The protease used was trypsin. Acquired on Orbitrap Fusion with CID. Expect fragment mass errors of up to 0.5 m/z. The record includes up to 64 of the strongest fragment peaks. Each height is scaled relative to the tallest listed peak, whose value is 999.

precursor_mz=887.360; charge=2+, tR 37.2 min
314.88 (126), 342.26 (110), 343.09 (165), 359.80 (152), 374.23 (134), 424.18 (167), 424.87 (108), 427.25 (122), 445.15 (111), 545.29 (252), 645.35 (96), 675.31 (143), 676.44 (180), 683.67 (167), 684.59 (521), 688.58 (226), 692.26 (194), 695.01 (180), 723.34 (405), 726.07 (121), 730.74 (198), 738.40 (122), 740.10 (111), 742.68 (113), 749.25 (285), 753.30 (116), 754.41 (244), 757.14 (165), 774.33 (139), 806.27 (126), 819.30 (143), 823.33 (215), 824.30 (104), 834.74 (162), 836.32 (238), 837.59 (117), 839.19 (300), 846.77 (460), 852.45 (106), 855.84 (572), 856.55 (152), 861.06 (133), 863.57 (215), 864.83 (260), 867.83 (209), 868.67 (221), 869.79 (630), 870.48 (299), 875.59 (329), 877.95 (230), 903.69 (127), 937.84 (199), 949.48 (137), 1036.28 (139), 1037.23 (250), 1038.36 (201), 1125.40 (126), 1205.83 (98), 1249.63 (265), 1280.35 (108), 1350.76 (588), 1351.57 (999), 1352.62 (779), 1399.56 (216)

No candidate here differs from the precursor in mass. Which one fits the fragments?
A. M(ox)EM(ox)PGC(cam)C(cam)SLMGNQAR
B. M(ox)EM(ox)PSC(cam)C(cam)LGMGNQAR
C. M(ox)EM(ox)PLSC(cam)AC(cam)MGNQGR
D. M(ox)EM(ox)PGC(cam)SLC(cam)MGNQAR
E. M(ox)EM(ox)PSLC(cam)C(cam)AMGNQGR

Option D: M(ox)EM(ox)PGC(cam)SLC(cam)MGNQAR.

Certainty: high
Assignments: y3 (374.23), b3 (424.18), y5 (545.29), y6 (676.44), b6 (738.40), y7-NH3 (819.30), y7 (836.32), y8 (949.48), y9 (1036.28), y12 (1350.76)